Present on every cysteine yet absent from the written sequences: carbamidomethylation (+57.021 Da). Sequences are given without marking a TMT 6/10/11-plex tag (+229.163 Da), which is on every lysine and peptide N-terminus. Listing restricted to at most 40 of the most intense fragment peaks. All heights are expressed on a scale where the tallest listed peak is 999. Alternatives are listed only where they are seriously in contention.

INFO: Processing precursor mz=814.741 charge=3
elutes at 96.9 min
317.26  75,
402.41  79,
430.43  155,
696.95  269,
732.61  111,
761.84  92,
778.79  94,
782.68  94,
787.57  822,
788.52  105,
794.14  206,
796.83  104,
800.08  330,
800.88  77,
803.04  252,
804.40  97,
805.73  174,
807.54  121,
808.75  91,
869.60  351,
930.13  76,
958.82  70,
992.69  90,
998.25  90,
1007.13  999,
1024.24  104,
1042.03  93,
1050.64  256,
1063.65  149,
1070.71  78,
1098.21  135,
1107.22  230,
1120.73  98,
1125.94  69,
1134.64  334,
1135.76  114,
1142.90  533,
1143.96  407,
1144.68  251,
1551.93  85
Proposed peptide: no peptide assigned
Observed mass: 2441.201 Da

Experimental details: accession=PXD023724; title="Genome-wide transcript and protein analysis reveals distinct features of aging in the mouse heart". The sample comes from Mus musculus. The digesting enzyme was trypsin. Acquisition: CID on Orbitrap Fusion. Fragment m/z values are accurate only to about 0.5.